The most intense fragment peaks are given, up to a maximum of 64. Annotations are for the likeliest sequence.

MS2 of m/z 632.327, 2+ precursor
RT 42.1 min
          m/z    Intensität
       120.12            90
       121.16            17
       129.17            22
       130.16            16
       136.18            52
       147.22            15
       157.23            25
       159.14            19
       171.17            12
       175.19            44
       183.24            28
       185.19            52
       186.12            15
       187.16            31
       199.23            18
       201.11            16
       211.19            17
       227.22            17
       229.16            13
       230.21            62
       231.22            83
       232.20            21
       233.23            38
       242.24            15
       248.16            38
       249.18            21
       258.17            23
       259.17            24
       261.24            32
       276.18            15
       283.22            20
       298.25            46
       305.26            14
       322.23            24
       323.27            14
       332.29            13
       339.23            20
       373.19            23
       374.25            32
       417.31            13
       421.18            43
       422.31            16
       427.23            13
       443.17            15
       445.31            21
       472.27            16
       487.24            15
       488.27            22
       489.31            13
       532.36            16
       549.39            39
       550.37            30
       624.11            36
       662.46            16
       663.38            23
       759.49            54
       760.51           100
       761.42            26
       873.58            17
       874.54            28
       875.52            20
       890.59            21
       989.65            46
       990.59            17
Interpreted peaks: imm F at 120.12 | y1-H2O at 157.23 | y1 at 175.19 | a2 at 248.16 | b2-H2O at 258.17 | b2-NH3 at 259.17 | b2 at 276.18 | y2 at 322.23 | b3-H2O at 373.19 | b3-NH3 at 374.25 | y3 at 421.18 | y3 iso1 at 422.31 | b4-H2O at 487.24 | b4-NH3 at 488.27 | y4-NH3 at 532.36 | y4 at 549.39 | y5 at 662.46 | y6 at 759.49 | y7 at 873.58
Leading candidate: QFDNPLQVFR, 99%
Chemical formula: C58H86N16O16 | Intensity explained: 32% | Bonds covered: 8 of 9 | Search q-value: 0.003 | Organism: Apis mellifera | Observed mass: 1262.639 Da | Residues the ladder does not order: Q1-F2

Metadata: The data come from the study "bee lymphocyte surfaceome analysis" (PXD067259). The sample was taken from Apis mellifera. Cleaved with trypsin. MS instrument: Orbitrap Exploris 240 | fragmentation: HCD. Fragment tolerance: 0.5 m/z.